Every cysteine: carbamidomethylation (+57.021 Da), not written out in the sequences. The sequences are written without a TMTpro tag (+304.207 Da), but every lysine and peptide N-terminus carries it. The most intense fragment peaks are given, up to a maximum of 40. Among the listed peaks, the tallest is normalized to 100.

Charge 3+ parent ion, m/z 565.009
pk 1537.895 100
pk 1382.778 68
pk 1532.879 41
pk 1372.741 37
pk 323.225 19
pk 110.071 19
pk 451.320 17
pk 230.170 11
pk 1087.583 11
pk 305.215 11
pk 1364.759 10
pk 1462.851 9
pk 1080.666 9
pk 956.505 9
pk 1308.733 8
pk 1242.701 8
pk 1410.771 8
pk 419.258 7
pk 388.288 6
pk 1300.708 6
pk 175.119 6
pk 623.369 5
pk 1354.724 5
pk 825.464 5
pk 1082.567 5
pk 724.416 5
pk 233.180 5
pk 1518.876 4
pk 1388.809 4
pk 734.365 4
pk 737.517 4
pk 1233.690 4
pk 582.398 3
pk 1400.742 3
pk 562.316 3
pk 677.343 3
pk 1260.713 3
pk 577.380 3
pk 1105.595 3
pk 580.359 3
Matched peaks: {"whole tag": 305.22, "y1": 451.32, "y3": 623.37, "y4": 724.42, "b1": 737.52, "y5": 825.46, "y6": 956.51, "b6": 1242.70}
Ranking:
1. KMTTGDK [0.90]
Elemental formula: C55[13C]21H132N12[15N]6O21S | Calculated monoisotopic mass: 1692.0062 Da | Share of listed intensity explained: 13% | Bond coverage: 5 of 6 | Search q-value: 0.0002 | Order taken from the database: G5-D6

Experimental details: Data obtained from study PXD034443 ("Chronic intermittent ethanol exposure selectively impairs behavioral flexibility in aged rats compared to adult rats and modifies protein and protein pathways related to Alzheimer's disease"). Biological source: Rattus norvegicus. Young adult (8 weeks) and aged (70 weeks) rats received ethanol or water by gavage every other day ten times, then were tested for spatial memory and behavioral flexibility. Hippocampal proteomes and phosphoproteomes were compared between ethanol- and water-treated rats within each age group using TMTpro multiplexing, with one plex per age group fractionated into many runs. The sample: material: hippocampus; time: young adult (8 weeks old at start); tmt mix: ethanol gavage and water gavage rats; fraction: 14. The proteins underwent trypsin digestion. The measurements were made on Q Exactive HF.